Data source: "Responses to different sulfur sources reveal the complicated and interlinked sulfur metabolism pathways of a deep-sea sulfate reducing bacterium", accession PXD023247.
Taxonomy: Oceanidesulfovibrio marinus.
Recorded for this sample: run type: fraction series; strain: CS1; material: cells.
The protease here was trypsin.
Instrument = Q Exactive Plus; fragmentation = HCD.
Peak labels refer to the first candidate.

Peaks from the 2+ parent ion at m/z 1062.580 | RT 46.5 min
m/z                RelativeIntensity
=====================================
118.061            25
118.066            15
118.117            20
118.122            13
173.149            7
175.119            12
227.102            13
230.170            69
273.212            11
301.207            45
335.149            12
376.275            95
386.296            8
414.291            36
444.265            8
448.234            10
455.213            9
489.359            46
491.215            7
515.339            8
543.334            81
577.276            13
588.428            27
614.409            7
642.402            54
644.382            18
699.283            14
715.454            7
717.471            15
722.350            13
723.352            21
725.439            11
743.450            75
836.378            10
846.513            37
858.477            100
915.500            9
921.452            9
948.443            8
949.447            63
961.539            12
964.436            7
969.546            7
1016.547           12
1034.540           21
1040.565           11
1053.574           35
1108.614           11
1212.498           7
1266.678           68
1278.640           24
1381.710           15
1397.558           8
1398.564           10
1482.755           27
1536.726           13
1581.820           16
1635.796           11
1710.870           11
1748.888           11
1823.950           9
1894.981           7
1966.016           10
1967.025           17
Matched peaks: 376.28 is y1 | 489.36 is y2 | 588.43 is y3 | 717.47 is y4 | 846.51 is y5 | 961.54 is y6 | 1108.61 is y7 | 1266.68 is y9 | 1381.71 is y10 | 1482.76 is y11 | 1581.82 is y12 | 1710.87 is y13 | 1823.95 is y14 | 301.21 is b1 | 414.29 is b2 | 543.33 is b3 | 642.40 is b4 | 743.45 is b5 | 858.48 is b6 | 915.50 is b7 | 1016.55 is b8 | 1278.64 is b10 | 1536.73 is b12 | 1635.80 is b13 | 1748.89 is b14 | 725.44 is b5-18 | 273.21 is a1 | 386.30 is a2 | 515.34 is a3 | 614.41 is a4 | 715.45 is a5 | 1053.57 is precursor-18^2+ | 230.17 is cleaved tag
Assignment: [TMT6plex]-ALQ[Deamidated]VTDGTFDEEVLK[TMT6plex]
Posterior probability: 0.99
Modified residues: a TMT 6/10/11-plex tag on the N-terminus, deamidation on Q3 and a TMT 6/10/11-plex tag on K15
Share of listed intensity explained: 70%
Backbone bonds with an ion: 14 of 14
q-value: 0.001
Source protein: Thioredoxin (trxA, A0A6P1ZII2)
Observed mass: 2123.145 Da